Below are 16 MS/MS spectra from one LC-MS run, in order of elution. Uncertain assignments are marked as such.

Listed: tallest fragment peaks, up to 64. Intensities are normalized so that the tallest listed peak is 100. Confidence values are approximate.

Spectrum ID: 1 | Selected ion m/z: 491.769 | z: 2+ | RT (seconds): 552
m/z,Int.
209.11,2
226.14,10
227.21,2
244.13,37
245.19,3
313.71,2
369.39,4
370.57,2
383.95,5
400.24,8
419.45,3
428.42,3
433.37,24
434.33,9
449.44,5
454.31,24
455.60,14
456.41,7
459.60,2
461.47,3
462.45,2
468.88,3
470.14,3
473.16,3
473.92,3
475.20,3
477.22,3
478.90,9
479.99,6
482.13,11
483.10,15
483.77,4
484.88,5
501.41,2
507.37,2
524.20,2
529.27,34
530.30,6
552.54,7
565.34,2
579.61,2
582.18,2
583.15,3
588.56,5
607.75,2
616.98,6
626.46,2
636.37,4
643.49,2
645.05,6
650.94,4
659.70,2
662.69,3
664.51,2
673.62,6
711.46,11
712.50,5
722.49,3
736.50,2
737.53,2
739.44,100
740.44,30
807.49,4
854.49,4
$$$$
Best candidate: RN[+0.9840]QEPLPK [weak, 50%] / RNQ[+0.9840]EPLPK [weak, 45%]
Positional isomers that this scan does not fully resolve.
Neutral mass: 981.523 Da
Marked peaks under the best match: 739.44 [b6] | 244.13 [a2 or y2] | 529.27 [b4] | 740.44 [b6 M+1] | 454.31 [y4] | 483.10 [precursor-H2O(2+)] | 711.46 [y6] | 226.14 [y2-H2O] | 400.24 [b3] | 530.30 [b4 M+1] | 712.50 [y6 M+1] | 565.34 [y5-H2O] | 626.46 [b5]

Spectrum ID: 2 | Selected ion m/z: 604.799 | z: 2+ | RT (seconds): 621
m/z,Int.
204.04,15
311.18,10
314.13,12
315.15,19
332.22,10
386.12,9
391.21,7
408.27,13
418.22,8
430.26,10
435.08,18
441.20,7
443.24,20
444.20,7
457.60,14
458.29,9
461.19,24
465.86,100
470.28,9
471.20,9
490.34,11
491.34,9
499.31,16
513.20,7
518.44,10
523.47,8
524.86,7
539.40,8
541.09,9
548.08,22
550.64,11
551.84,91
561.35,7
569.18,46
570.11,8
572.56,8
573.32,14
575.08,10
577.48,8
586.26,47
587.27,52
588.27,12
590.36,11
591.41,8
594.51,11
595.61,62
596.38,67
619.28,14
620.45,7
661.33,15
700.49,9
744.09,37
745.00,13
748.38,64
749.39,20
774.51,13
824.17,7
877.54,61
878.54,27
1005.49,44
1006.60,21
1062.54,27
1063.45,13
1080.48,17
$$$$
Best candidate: YDRIAEEQGK [very strong, 99%]
Bond coverage: 9 of 9
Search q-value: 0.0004
Neutral mass: 1207.583 Da
Order taken from the database: none
Marked peaks: 465.86 [y8(2+)] | 748.38 [b6] | 595.61 [precursor-H2O(2+)] | 877.54 [b7] | 1005.49 [b8] | 1062.54 [b9] | 878.54 [b7 M+1] | 461.19 [y4] | 548.08 [b4] | 1006.60 [b8 M+1] | 443.24 [y4-H2O] | 749.39 [b6 M+1] | 315.15 [y3-NH3] | 435.08 [b3] | 661.33 [y6] | 204.04 [y2] | 619.28 [b5] | 573.32 [y5-NH3] | 1063.45 [b9 M+1] | 774.51 [y7] | 314.13 [y3-H2O] | 590.36 [y5] | 332.22 [y3] | 418.22 [b3-NH3] | 523.47 [y9(2+)] | 620.45 [b5 M+1]

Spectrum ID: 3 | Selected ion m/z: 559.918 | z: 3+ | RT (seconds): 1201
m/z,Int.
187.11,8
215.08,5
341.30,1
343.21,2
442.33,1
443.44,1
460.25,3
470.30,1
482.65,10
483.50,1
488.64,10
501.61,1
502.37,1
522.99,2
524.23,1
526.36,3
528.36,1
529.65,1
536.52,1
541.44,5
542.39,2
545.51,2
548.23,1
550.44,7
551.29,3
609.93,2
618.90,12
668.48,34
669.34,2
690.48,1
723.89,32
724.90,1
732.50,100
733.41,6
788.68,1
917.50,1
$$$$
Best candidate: TLQVEGMSC[+57.0215]Q[+0.9840]HC[+57.0215]VK [strong, 85%]
Bond coverage: 4 of 13
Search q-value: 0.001
Neutral mass: 1676.732 Da
Order taken from the database: T1-L2, E5-M7, S8-K14
Marked peaks: 732.50 [y12(2+)] | 668.48 [y11(2+)] | 618.90 [y10(2+)] | 482.65 [y12-H2O(3+)] | 488.64 [y12(3+)] | 187.11 [a2] | 215.08 [b2] | 460.25 [y7(2+)] | 343.21 [b3]

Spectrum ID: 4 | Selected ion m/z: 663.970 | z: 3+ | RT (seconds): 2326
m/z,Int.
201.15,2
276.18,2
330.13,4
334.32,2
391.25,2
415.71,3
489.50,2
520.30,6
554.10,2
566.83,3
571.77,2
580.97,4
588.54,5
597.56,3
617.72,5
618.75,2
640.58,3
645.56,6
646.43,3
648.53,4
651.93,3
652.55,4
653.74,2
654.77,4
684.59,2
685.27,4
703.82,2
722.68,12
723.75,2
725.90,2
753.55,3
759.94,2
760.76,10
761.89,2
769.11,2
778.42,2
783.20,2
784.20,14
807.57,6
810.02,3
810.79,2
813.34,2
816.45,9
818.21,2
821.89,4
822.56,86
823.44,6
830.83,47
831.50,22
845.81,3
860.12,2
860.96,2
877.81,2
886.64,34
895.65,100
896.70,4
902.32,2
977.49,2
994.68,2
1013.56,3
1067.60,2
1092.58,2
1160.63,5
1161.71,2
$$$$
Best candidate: TVEPLKDDDFYFEDEK [very strong, 99%]
Bond coverage: 5 of 15
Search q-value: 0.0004
Neutral mass: 1988.888 Da
Order taken from the database: T1-V2, P4-D9, Y11-F12, E13-K16
Marked peaks: 895.65 [y14(2+)] | 830.83 [y13(2+)] | 886.64 [y14-H2O(2+)] | 520.30 [y4] | 1160.63 [b10] | 580.97 [b10(2+)] | 330.13 [b3] | 1013.56 [b9] | 415.71 [y6(2+)] | 201.15 [b2] | 1161.71 [b10 M+1]

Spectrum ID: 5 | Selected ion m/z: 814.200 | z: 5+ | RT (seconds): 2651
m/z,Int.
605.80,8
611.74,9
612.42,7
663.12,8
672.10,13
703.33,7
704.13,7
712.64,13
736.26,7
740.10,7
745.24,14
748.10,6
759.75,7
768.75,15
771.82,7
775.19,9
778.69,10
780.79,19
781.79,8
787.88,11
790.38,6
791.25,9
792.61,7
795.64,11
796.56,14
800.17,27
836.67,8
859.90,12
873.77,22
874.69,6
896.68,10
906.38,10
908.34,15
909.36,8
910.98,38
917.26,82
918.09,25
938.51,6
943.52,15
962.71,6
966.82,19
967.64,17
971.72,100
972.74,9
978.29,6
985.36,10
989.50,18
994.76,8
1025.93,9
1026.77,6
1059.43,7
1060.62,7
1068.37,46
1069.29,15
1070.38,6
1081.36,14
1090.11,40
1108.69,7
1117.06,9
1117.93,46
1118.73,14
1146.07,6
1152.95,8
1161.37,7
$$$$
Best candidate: LAN[+0.9840]EGFYDGLTFHRVIPGFVSQGGC[+57.0215]PHGTGTGGPGYTIK selected as M+1 [weak, 50%] / LAN[+0.9840]EGFYDGLTFHRVIPGFVSQ[+0.9840]GGC[+57.0215]PHGTGTGGPGYTIK [very weak, 10%] / LANEGFYDGLTFHRVIPGFVSQ[+0.9840]GGC[+57.0215]PHGTGTGGPGYTIK selected as M+1 [very weak, 10%]
A deamidated peptide is hard to tell from a heavier isotope of the unmodified one.
Neutral mass: 4065.964 Da (M+1 peak)
Marked peaks under the best match: 1068.37 [b19(2+) or y22(2+)] | 1117.93 [b20(2+)] | 1081.36 [b10]

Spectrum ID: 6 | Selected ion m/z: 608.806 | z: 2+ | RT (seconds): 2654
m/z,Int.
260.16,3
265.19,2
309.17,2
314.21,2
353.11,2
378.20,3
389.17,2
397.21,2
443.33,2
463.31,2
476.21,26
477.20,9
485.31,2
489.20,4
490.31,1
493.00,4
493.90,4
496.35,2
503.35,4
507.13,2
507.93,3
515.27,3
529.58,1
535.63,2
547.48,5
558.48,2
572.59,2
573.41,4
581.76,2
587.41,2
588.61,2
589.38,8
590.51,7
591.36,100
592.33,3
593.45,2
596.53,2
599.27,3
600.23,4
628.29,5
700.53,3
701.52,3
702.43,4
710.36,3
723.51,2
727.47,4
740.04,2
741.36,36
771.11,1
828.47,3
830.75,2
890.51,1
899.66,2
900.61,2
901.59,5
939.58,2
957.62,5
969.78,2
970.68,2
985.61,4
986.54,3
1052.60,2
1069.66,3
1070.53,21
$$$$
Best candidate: EGAEQIISEIQ [very strong, 99%]
Bond coverage: 6 of 10
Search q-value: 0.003
Neutral mass: 1215.597 Da
Order taken from the database: E1-Q5
Marked peaks: 741.36 [b7] | 476.21 [y4] | 1070.53 [b10] | 477.20 [y4 M+1] | 589.38 [y5] | 628.29 [b6] | 702.43 [y6] | 260.16 [y2] | 828.47 [b8] | 515.27 [b5] | 389.17 [y3]

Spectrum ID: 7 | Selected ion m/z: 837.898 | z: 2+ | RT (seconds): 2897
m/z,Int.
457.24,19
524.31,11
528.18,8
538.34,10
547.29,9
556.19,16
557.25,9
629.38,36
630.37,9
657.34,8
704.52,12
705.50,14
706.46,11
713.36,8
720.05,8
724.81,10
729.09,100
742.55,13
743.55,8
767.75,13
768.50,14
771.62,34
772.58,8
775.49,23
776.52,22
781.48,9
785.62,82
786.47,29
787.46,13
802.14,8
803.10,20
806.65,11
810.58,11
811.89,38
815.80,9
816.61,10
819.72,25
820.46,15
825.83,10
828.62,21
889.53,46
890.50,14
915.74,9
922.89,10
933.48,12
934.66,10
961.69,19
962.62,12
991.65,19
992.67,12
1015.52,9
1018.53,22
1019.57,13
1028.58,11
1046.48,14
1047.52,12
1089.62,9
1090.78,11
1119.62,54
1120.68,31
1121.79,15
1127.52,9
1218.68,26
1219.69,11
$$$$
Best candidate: TPEEVTEFLSE[+57.0215]HIS [weak, 45%] / TPEEVTEFLSEH[+57.0215]IS [very weak, 30%]
Positional isomers that this scan does not fully resolve.
Neutral mass: 1673.781 Da
Marked peaks under the best match: 729.09 [b12(2+)] | 785.62 [b13(2+)] | 1119.62 [y9] | 889.53 [y7] | 629.38 [y5] | 1120.68 [y9 M+1] | 1218.68 [y10] | 1018.53 [y8] | 457.24 [b4] | 556.19 [b5] | 890.50 [y7 M+1] | 1046.48 [b9] | 768.50 [b7-H2O] | 742.55 [y6] | 1019.57 [y8 M+1] | 933.48 [b8] | 1047.52 [b9 M+1] | 524.31 [y4-H2O] | 1219.69 [y10 M+1] | 1028.58 [b9-H2O] | 538.34 [b5-H2O] | 630.37 [y5 M+1] | 743.55 [y6 M+1] | 657.34 [b6] | 528.18 [a5]

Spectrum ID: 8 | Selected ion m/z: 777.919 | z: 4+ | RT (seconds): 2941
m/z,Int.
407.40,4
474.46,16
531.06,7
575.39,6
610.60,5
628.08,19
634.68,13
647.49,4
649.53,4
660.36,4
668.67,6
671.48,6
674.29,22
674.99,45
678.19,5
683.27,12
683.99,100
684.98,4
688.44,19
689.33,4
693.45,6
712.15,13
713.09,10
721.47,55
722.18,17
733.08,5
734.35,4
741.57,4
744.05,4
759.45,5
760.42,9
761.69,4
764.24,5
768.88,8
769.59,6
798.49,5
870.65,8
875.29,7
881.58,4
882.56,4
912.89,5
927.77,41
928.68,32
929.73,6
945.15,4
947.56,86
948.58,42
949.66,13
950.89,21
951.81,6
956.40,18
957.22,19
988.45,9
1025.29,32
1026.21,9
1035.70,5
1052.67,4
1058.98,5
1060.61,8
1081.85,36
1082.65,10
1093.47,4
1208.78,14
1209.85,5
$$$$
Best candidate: GRVSQ[+0.9840]VLGPVVDVRFEDGHLPEIYNAIK [moderate, 80%]
Neutral mass: 3107.647 Da
Marked peaks: 683.99 [b19(3+)] | 947.56 [y8] | 721.47 [y6] | 948.58 [y8 M+1] | 927.77 [b17(2+)] | 1081.85 [b20(2+)] | 1025.29 [b19(2+)] | 950.89 [y16(2+) or b26(3+)] | 956.40 [b18(2+)] | 474.46 [y8(2+)] | 1208.78 [b12] | 634.68 [y16(3+)] | 988.45 [b27(3+)] | 1060.61 [y9] | 870.65 [b16(2+)] | 798.49 [b8] | 1209.85 [b12 M+1] | 741.57 [b7]

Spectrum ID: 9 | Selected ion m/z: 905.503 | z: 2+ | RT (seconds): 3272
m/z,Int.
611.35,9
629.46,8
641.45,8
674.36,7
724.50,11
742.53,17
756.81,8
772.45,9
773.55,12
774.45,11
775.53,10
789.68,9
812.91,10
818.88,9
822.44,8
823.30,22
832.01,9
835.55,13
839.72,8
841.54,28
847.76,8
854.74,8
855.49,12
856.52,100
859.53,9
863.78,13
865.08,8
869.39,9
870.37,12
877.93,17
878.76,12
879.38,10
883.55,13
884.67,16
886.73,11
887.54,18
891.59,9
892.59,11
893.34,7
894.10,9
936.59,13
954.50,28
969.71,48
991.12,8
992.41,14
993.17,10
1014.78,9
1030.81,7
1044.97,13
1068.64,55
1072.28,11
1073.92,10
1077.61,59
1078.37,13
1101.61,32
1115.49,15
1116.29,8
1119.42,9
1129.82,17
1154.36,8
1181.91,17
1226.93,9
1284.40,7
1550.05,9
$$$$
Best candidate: EAVDTLIVIPNDRILE [strong, 90%]
Bond coverage: 5 of 15
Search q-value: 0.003
Neutral mass: 1808.991 Da
Order taken from the database: E1-L6, P10-I14, L15-E16
Marked peaks: 856.52 [y7] | 1068.64 [y9] | 969.71 [y8] | 954.50 [b9] | 841.54 [b8] | 1181.91 [y10] | 742.53 [b7] | 936.59 [b9-H2O] | 724.50 [b7-H2O] | 611.35 [b6-H2O] | 1550.05 [b14] | 629.46 [b6]

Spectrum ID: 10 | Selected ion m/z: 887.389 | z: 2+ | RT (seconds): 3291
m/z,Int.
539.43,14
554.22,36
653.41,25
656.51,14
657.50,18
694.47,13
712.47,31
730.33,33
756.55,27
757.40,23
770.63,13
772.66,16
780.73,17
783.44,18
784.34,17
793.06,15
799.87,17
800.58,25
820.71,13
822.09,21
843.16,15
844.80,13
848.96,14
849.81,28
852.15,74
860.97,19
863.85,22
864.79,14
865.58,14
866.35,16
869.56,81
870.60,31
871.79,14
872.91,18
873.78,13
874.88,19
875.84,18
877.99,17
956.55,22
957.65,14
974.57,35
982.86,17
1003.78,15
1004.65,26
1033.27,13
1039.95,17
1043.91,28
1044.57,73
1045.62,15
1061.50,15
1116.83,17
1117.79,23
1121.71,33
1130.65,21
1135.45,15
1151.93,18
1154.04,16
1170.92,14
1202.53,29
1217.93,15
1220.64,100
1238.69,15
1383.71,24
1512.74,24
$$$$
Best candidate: AIDESTIDEFVYENE [strong, 90%]
Bond coverage: 6 of 14
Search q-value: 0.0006
Neutral mass: 1772.763 Da
Order taken from the database: A1-I7, D8-E9, N14-E15
Marked peaks: 1220.64 [b11] | 1044.57 [y8] | 554.22 [y4] | 974.57 [b9] | 730.33 [b7] | 1121.71 [b10] | 712.47 [b7-H2O] | 653.41 [y5] | 800.58 [y6] | 1512.74 [b13] | 1383.71 [b12] | 956.55 [b9-H2O] | 783.44 [y6-NH3] | 1045.62 [y8 M+1] | 957.65 [b9-H2O M+1]

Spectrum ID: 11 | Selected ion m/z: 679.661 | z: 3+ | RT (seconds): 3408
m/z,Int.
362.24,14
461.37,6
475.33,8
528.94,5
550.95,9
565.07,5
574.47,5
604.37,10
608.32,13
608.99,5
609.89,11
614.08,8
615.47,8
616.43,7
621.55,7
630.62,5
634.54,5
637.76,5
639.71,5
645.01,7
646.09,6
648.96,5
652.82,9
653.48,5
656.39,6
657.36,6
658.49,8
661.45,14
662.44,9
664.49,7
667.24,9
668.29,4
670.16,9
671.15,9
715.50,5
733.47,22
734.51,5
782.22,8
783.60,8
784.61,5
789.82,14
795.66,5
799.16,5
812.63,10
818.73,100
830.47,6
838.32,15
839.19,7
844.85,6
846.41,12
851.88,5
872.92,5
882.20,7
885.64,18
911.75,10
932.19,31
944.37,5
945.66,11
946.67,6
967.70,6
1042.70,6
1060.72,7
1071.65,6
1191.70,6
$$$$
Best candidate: SSPNTETLTQ[+0.9840]MIEEISQK [strong, 90%]
Bond coverage: 7 of 17
Neutral mass: 2035.961 Da
Order taken from the database: P3-L8, T9-M11, S16-K18
Marked peaks: 932.19 [y16(2+)] | 733.47 [y6] | 838.32 [b15(2+)] | 362.24 [y3] | 846.41 [y7] | 604.37 [y5] | 652.82 [b12(2+)] | 475.33 [y4] | 1191.70 [b11] | 830.47 [b8] | 734.51 [y6 M+1]

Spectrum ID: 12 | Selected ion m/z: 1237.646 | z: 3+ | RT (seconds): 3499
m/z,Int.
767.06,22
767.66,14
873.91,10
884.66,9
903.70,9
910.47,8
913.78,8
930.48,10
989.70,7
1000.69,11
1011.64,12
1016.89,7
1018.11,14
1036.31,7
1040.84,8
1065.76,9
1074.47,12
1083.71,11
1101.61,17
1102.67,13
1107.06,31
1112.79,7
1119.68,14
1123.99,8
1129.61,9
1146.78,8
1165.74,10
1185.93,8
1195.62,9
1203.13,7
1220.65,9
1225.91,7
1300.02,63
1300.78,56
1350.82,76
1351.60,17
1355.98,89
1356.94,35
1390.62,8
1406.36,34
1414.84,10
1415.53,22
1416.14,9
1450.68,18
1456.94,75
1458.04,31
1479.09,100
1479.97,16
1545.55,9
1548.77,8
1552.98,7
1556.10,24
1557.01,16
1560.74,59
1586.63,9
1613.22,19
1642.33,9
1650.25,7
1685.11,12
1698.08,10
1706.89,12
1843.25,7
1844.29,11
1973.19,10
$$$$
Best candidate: VTVEYYGAQTPLNQLSSIN[+0.9840]VPEARMLVITPYDK [weak, 45%] / VTVEYYGAQTPLNQ[+0.9840]LSSINVPEARMLVITPYDK [very weak, 20%] / VTVEYYGAQTPLN[+0.9840]QLSSINVPEARMLVITPYDK [very weak, 15%]
Positional isomers that this scan does not fully resolve.
Neutral mass: 3709.916 Da
Marked peaks under the best match: 1479.09 [y27(2+)] | 1350.82 [y24(2+)] | 1300.02 [y23(2+)] | 1560.74 [y28(2+)] | 767.06 [y13(2+)] | 1450.68 [y26(2+)] | 1011.64 [b9] | 1074.47 [y19(2+)] | 930.48 [y16(2+) or y8-H2O] | 1414.84 [y25(2+)] | 873.91 [b16-H2O(2+) or y15(2+)] | 1642.33 [y29(2+)] | 1195.62 [y21(2+)] | 1203.13 [b22(2+)]

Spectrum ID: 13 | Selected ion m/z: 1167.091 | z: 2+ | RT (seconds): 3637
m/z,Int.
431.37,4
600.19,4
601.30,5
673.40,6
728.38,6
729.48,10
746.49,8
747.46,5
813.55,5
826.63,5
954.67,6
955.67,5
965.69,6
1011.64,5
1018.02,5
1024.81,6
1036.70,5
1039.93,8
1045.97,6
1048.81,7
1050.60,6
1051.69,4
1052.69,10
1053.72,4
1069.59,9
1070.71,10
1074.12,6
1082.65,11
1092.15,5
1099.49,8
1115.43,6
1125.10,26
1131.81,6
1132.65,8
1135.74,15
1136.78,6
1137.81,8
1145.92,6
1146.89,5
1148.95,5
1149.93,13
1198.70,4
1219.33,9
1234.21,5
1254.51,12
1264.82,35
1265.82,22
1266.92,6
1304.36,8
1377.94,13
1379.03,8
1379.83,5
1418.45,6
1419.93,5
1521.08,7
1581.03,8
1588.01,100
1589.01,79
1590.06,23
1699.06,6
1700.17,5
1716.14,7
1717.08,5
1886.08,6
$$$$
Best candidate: MSNDGLQPLIESDFIE[+57.0215]IVQK [very weak, 25%] / MSNDGLQPLIESD[+57.0215]FIEIVQK [very weak, 10%]
Positional isomers that this scan does not fully resolve.
Neutral mass: 2332.167 Da
Marked peaks under the best match: 1588.01 [y13] | 1589.01 [y13 M+1] | 1264.82 [y10] | 1265.82 [y10 M+1] | 1135.74 [y9] | 1377.94 [y11] | 1052.69 [b10-NH3] | 729.48 [b7-NH3] | 1069.59 [b10] | 1379.03 [y11 M+1] | 746.49 [b7] | 1048.81 [y8] | 1716.14 [y14] | 673.40 [y5] | 1136.78 [y9 M+1] | 1886.08 [y16] | 728.38 [b7-H2O] | 1699.06 [y14-NH3] | 747.46 [b7 M+1] | 1717.08 [y14 M+1] | 826.63 [b8-NH3] | 1700.17 [y14-NH3 M+1] | 601.30 [b6-NH3] | 1053.72 [b10-NH3 M+1] | 431.37 [b4-NH3] | 1198.70 [b11]

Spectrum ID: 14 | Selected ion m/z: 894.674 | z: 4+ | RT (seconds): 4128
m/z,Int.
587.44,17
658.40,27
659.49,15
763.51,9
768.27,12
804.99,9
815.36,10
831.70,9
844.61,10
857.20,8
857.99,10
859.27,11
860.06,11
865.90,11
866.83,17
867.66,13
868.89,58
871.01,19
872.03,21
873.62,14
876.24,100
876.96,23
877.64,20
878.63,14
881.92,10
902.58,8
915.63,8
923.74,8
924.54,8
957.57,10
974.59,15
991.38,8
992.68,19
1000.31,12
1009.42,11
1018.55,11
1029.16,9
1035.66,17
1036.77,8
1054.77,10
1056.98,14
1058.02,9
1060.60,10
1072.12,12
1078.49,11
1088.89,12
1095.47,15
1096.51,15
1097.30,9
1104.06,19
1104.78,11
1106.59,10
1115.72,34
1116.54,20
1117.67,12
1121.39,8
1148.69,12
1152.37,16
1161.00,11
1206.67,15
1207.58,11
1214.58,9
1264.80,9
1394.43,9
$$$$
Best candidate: MSDLLQDVN[+0.9840]QQLDQTANTLESTDQDIANQIRG [very weak, 15%] / MSDLLQDVNQQ[+0.9840]LDQTANTLESTDQDIANQIRG [very weak, 10%] / MSDLLQDVNQ[+0.9840]QLDQTANTLESTDQDIANQIRG [very weak, 10%] / MSDLLQ[+0.9840]DVNQQLDQTANTLESTDQDIANQIRG [very weak, 5%]
Positional isomers that this scan does not fully resolve.
Neutral mass: 3574.667 Da
Marked peaks under the best match: 658.40 [y6] | 587.44 [y5] | 1152.37 [y21(2+)] | 659.49 [y6 M+1] | 1095.47 [y20(2+)] | 923.74 [y17(2+)]

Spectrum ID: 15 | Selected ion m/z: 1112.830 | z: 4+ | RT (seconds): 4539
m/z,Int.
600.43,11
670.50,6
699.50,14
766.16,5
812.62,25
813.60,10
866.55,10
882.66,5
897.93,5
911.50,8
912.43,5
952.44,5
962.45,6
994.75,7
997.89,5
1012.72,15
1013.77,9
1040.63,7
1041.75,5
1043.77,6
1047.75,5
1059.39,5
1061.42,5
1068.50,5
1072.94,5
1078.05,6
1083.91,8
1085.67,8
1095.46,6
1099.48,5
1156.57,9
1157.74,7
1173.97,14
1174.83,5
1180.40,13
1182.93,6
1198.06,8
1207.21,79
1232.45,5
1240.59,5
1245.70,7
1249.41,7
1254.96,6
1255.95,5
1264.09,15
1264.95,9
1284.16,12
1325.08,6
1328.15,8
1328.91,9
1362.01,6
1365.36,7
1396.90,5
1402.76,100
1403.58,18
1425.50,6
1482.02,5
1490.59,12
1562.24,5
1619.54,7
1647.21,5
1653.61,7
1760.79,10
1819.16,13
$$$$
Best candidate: PETIDQTNASVSQSQQDLIDQ[+0.9840]LLKPEVQESLTVLVDQLPK [very weak, 15%] / PETIDQTNASVSQSQQ[+0.9840]DLIDQLLKPEVQESLTVLVDQLPK [very weak, 15%] / PETIDQTNASVSQ[+0.9840]SQQDLIDQLLKPEVQESLTVLVDQLPK [very weak, 15%] / PETIDQTNASVSQSQ[+0.9840]QDLIDQLLKPEVQESLTVLVDQLPK [very weak, 15%]
Positional isomers that this scan does not fully resolve.
Neutral mass: 4447.291 Da
Marked peaks under the best match: 1207.21 [b22(2+)] | 812.62 [y7] | 1264.09 [b23(2+)] | 1012.72 [y9] | 699.50 [y6] | 1819.16 [b33(2+)] | 1490.59 [b27(2+)] | 600.43 [y5] | 813.60 [y7 M+1] | 1760.79 [b32-H2O(2+) or b32-NH3(2+)] | 1013.77 [y9 M+1] | 1156.57 [b11] | 1198.06 [b22-H2O(2+)] | 911.50 [y8] | 1157.74 [b11 M+1] | 994.75 [y9-H2O] | 1040.63 [b10-NH3] | 1041.75 [b10-NH3 M+1] | 1647.21 [y29(2+)] | 952.44 [b9-H2O] | 912.43 [y8 M+1]

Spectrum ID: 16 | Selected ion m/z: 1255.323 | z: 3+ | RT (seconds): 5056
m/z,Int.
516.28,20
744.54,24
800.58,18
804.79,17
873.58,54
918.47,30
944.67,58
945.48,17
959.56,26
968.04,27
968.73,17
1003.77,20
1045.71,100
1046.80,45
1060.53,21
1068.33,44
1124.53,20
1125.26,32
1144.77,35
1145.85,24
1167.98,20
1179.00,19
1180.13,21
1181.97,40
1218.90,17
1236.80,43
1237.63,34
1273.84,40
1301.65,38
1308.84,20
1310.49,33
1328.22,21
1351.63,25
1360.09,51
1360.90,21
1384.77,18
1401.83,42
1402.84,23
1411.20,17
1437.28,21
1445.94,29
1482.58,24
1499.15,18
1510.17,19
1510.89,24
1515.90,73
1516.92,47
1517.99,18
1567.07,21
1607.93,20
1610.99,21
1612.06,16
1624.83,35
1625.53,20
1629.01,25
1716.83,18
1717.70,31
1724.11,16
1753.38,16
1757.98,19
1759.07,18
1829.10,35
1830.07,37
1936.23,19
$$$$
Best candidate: LNGGAMR[+0.9840]VPTPNVSLVDLVAELN[+0.9840]QEVTAEEVNAALK [very weak, 30%] / LN[+0.9840]GGAMRVPTPNVSLVDLVAELNQEVTAEEVNAALK selected as M+1 [very weak, 20%] / LN[+0.9840]GGAMRVPTPNVSLVDLVAELN[+0.9840]QEVTAEEVNAALK [very weak, 10%] / LNGGAMR[+0.9840]VPTPN[+0.9840]VSLVDLVAELNQEVTAEEVNAALK [very weak, 10%]
Neutral mass: 3762.947 Da
Marked peaks under the best match: 1045.71 [y10] | 944.67 [y9] | 873.58 [y8] | 1360.09 [b26(2+)] | 1516.92 [y14] | 1046.80 [y10 M+1] | 1068.33 [b21(2+)] | 1401.83 [y13] | 1273.84 [y12] | 1181.97 [b23(2+)] | 1830.07 [y17] | 1624.83 [b31(2+)] | 1144.77 [y11] | 1717.70 [b33(2+)] | 918.47 [b18(2+)] | 968.04 [b19(2+)] | 1510.89 [b29(2+)] | 1145.85 [y11 M+1] | 744.54 [y7] | 1402.84 [y13 M+1] | 1437.28 [b28-H2O(2+)] | 1610.99 [y30(2+)] | 1607.93 [b16] | 1003.77 [b20(2+)] | 1308.84 [b13] | 1384.77 [y13-NH3] | 1517.99 [y14 M+1] | 800.58 [b8] | 804.79 [b16(2+)] | 945.48 [y9 M+1] | 1411.20 [b27(2+)] | 1753.38 [b34(2+)]

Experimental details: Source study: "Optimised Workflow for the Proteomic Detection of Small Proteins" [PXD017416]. The analysed material came from Bacillus subtilis subsp. subtilis str. 168. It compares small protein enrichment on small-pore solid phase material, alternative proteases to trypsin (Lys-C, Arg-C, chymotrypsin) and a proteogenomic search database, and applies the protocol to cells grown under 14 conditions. Conditions of this sample: strain: 168 trp+; material: cells (intracellular proteins); extract: Lys-C digest; method: LTQ Orbitrap Elite, CID. enzyme=trypsin. Fragmentation mode: CID. Expect fragment mass errors of up to 0.5 m/z.